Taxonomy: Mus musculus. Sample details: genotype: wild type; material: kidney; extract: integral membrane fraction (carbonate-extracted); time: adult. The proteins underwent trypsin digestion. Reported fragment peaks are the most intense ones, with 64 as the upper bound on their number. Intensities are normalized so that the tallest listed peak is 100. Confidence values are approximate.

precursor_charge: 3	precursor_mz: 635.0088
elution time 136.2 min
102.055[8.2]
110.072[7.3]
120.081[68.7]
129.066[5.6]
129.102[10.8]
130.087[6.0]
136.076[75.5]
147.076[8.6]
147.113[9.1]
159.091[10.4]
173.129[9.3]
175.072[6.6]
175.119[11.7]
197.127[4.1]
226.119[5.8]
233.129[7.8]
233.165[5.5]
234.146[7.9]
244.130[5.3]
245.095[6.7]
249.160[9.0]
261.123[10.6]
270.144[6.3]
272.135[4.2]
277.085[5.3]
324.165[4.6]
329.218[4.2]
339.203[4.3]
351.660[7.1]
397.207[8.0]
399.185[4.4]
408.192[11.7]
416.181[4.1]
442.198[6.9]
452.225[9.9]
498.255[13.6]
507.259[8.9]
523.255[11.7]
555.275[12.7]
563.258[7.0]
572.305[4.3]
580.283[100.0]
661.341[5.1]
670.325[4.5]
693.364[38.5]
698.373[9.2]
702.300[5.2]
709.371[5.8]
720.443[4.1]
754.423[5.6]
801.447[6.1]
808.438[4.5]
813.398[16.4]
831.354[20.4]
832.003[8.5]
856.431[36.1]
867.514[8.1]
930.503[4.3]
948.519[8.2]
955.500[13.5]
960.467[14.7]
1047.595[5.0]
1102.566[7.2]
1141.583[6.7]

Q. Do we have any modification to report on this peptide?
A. Modifications to report: none.

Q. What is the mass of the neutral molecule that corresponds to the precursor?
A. (m/z − 1.00728) × 3 = 1902.005 Da.

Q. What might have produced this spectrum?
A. VGSIIAPYFVYLGAYNR [0.99]

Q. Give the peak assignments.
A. y_1 +R 175.119 | y_3 +YN 452.225 | y_5 +GA 580.283 | y_6 +L 693.364 | y_7 +Y 856.431 | y_8 +V 955.500 | y_9 +F 1102.566 | b_3 +VGS 244.130 | b_8 801.447 | b_9 +F 948.519 | b_10 +V 1047.595 | y_2-NH3 272.135 | y_5-NH3 563.258 | b_3-H2O 226.119 | b_4-H2O 339.203 | b_9-H2O 930.503 | a_2 129.102 | internal GA 129.066 | internal PY-CO 233.129 | internal PY 261.123 | internal PYF 408.192 | internal PYFV 507.259 | internal PYFVY 670.325 | imm. F 120.081 | imm. Y 136.076
Another precursor seems to contribute: TPDQIM[Oxidation]ELFDSITYSK [z=3] - y_1 147.113 | y_2 234.146 | y_3 397.207 | y_4 498.255 | b_5 555.275 | y_6 698.373 | y_7 813.398 | b_7 831.354 | y_8 960.467